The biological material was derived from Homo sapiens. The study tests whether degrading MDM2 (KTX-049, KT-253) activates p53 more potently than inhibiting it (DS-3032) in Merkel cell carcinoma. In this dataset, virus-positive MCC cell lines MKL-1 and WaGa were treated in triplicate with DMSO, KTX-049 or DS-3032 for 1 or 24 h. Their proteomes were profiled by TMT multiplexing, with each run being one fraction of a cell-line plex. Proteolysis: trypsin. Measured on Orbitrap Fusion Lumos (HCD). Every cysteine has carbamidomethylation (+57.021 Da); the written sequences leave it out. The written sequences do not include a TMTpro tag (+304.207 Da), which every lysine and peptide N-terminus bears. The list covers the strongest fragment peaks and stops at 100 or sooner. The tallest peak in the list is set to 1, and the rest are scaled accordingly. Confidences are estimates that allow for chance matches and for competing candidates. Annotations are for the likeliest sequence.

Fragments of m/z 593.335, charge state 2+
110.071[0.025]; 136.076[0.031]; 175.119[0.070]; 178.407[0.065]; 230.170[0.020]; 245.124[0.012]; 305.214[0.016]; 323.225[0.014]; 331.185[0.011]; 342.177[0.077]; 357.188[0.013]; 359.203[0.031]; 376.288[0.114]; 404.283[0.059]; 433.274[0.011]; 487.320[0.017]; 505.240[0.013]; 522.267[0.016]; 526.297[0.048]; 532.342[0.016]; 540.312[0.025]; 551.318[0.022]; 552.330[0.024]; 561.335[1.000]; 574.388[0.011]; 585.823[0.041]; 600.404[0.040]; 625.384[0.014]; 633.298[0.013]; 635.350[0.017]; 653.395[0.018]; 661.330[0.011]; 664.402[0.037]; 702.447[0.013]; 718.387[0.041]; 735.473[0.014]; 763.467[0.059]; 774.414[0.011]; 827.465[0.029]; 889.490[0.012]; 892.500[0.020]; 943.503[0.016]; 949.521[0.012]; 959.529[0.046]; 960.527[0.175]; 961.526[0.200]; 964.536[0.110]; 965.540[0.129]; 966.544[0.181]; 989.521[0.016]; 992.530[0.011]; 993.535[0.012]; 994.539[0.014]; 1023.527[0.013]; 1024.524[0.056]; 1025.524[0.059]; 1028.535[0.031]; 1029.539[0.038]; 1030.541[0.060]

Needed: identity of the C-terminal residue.
Arginine, i.e. R.

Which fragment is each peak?
136.076 [imm Y]; 175.119 [y1]; 245.124 [y2-17]; 305.214 [whole tag]; 342.177 [y3-17]; 359.203 [y3]; 376.288 [a1]; 404.283 [b1]; 487.320 [b2-64]; 505.240 [y4-17]; 522.267 [y4]; 551.318 [b2]; 561.335 [p-64(2+)]; 600.404 [b3-64]; 635.350 [y5]; 664.402 [b3]; 718.387 [y6-64]; 763.467 [b4-64]; 827.465 [b4]; 993.535 [b6-18]; 994.539 [b6-18 M+1]

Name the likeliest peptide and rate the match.
VM(+15.99)LYPSR
Confidence: very high

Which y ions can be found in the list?
y1, y3, y4 and y5.